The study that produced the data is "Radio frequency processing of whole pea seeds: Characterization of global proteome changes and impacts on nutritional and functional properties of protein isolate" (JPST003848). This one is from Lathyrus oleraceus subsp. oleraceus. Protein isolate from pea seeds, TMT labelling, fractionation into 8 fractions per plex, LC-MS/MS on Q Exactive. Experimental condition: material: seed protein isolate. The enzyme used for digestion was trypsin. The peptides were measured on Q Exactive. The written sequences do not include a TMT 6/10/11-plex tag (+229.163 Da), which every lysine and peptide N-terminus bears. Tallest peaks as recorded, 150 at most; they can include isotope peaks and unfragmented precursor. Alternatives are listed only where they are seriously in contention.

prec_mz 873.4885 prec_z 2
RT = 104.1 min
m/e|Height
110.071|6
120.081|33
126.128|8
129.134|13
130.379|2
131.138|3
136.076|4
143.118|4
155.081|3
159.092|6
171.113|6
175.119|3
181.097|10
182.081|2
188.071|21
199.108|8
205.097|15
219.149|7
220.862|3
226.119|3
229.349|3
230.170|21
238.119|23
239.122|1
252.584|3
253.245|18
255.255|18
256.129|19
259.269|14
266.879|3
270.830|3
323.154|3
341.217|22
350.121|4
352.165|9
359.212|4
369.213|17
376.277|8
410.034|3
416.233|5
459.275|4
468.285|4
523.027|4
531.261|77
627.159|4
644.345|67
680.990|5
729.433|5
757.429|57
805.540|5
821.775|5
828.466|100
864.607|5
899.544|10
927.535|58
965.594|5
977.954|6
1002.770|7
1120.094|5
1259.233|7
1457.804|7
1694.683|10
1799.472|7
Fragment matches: y(1) 205.097; y(2) 352.165; b(1) 359.212; b(2) 416.233; b(3) 531.261; b(4) 644.345; b(5) 757.429; b(6) 828.466; b(7) 927.535; a(5) 729.433; a(7) 899.544; internal-AV-CO 143.118; internal-AV 171.113; internal-PT-H2O 181.097; internal-PT 199.108; internal-PTG-H2O 238.119; internal-PTG 256.129; internal-AVPT 369.213; imm(F) 120.081; imm(W) 159.092; whole tag 230.170; reporter ion 126.128; reporter ion 129.134; reporter ion 131.138; internal-PTG-H2O iso1 239.122
Best candidate: EGDIIAVPTGIVFW
Confidence in the match: 99%
Competing matches: -
Modified residues: only the fixed ones
Elemental formula: C81[13C]4H129N16[15N]O22
Calculated mass: 1744.9603 Da
Backbone bonds with an ion: 9 of 13
Peptide ends: one end was not made by the enzyme